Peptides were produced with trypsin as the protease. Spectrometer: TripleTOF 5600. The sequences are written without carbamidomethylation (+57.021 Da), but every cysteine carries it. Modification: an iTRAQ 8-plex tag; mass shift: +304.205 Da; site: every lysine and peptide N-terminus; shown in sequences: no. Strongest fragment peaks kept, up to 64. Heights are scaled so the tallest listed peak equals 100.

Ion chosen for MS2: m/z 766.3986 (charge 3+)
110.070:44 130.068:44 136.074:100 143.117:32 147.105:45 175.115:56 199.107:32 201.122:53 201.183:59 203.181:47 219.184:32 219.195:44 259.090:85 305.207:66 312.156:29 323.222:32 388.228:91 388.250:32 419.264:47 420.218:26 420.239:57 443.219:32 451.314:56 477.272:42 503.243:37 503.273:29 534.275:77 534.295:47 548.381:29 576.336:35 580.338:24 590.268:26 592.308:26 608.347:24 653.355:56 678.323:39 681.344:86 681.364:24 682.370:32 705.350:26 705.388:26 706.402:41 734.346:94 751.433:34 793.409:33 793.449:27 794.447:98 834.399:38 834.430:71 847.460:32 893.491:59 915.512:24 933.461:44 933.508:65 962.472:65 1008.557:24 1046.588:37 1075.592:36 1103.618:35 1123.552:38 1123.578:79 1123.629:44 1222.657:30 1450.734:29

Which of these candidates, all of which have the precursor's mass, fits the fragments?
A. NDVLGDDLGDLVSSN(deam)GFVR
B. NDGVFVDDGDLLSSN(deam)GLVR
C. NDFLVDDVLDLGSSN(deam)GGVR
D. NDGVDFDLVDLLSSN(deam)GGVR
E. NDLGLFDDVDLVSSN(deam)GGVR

Answer: C, NDFLVDDVLDLGSSN(deam)GGVR. In terms of matched b and y ions, the counts are 1 for A, 2 for B, 9 for C, 2 for D and 2 for E.

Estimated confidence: 95%
Identified fragments:
| m/z | ion |
|---|---|
| 794.447 | b4 |
| 734.346 | y8 |
| 388.228 | y4 |
| 681.344 | b3 |
| 534.275 | b2 |
| 962.472 | y10 |
| 893.491 | b5 |
| 653.355 | a3 |
| 1123.552 | b7 |
| 1450.734 | b10 |